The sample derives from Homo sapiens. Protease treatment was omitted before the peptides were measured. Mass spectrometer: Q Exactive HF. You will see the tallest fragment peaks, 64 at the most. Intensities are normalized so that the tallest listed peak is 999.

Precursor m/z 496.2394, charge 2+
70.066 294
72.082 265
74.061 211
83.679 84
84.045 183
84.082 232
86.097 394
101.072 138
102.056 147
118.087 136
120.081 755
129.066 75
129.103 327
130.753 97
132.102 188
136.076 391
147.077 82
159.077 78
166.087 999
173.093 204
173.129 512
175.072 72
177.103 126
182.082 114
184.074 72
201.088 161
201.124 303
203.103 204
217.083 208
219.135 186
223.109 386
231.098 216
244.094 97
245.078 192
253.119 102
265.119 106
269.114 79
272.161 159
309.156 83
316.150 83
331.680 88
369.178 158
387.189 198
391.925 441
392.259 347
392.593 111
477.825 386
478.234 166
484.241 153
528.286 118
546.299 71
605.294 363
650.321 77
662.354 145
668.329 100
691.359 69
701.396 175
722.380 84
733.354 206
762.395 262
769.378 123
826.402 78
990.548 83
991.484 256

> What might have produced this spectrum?
KEEPPSTGF, probability 0.99

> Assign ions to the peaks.
70.066 (P immonium), 74.061 (T immonium), 84.045 (E-18 immonium), 84.082 (K-17 immonium), 102.056 (E immonium), 120.081 (F immonium), 166.087 (y1), 223.109 (y2), 369.178 (b3-18), 387.189 (b3), 484.241 (b4), 605.294 (y6), 650.321 (b6-18), 668.329 (b6), 769.378 (b7), 826.402 (b8), 991.484 (parent)

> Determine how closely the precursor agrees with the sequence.
The m/z should be 496.2402 in theory, so the error is -1.6 ppm.

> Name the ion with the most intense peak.
The peak at m/z 166.087 is the ion y1, which here means the last residue (F), charge 1+.

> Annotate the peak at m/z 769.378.
The identity of the m/z 769.378 peak is b7: the first 7 residues (KEEPPST), charge 1+.